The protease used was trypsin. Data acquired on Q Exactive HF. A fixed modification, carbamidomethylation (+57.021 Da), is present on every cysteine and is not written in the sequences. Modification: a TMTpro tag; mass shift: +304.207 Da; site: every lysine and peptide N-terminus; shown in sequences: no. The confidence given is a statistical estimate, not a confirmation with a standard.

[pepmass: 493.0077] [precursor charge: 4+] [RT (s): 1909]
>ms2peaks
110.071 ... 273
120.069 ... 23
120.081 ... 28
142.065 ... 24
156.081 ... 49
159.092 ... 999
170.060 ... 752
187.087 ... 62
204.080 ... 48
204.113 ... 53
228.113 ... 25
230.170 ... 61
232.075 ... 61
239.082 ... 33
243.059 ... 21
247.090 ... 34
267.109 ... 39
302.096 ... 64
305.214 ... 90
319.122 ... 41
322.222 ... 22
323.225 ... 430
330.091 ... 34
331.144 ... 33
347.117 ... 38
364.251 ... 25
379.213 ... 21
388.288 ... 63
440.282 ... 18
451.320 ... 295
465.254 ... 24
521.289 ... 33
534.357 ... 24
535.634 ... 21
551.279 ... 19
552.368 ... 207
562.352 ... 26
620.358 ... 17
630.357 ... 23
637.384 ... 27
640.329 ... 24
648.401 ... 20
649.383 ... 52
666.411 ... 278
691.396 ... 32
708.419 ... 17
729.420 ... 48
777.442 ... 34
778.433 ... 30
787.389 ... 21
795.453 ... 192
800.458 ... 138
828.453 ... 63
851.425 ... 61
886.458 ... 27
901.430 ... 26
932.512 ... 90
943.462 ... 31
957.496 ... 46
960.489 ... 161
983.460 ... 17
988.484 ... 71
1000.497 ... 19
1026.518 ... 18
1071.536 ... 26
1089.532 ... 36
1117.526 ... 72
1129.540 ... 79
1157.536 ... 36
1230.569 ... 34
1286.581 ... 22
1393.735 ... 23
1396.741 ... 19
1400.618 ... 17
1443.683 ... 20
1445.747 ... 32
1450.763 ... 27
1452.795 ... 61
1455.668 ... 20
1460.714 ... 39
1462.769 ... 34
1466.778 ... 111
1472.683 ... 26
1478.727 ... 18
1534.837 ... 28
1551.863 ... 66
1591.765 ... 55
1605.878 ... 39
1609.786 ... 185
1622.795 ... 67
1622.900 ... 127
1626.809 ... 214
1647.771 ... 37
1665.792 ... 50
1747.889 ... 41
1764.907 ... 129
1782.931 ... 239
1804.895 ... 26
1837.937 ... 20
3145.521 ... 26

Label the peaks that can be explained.
immonium W = 159.092, y1 = 451.320, y3 = 666.411, immonium H = 110.071, y2 = 552.368, y4 = 795.453, intact tag = 305.214, y5 = 932.512, y3-NH3 = 649.383, y10-H2O = 1460.714, y4-H2O = 777.442, int CAV = 331.144, y4-NH3 = 778.433, y2-H2O = 534.357, y3-H2O = 648.401, y10 = 1478.727, b9-NH3 = 1400.618

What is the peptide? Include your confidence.
WCAVSEHENTK
Assignment confidence: 99%

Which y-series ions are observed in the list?
y1, y2, y3, y4, y5 and y10.